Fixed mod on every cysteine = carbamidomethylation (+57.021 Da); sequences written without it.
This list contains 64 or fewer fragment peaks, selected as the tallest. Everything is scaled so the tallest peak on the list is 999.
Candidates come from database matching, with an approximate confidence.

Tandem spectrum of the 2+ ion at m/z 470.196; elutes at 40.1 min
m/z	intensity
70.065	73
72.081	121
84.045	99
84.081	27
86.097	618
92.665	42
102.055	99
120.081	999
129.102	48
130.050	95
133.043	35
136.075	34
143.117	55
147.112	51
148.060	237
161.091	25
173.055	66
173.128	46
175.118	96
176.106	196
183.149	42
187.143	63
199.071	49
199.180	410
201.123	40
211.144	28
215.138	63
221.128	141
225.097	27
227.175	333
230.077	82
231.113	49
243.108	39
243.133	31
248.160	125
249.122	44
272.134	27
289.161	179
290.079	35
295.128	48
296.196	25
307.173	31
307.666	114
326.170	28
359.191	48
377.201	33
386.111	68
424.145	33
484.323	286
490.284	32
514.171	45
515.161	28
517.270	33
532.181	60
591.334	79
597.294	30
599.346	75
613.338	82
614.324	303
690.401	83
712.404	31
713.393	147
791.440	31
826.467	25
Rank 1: QNCELFE
Conf.: 55%
Competing matches: none of these (confidence 45%)
Observed mass: 938.377 Da
Labelled peaks:
148.060 → y_1
295.128 → y_2
243.108 → b_2
532.181 → b_4
130.050 → y_1-H2O
225.097 → b_2-H2O
386.111 → b_3-NH3
514.171 → b_4-H2O
515.161 → b_4-NH3
84.045 → immonium E-H2O
86.097 → immonium L/I
102.055 → immonium E
120.081 → immonium F
133.043 → immonium C(cam)

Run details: Sample species: Homo sapiens. Protease: trypsin. The instrument was Q Exactive, and the fragmentation method was HCD.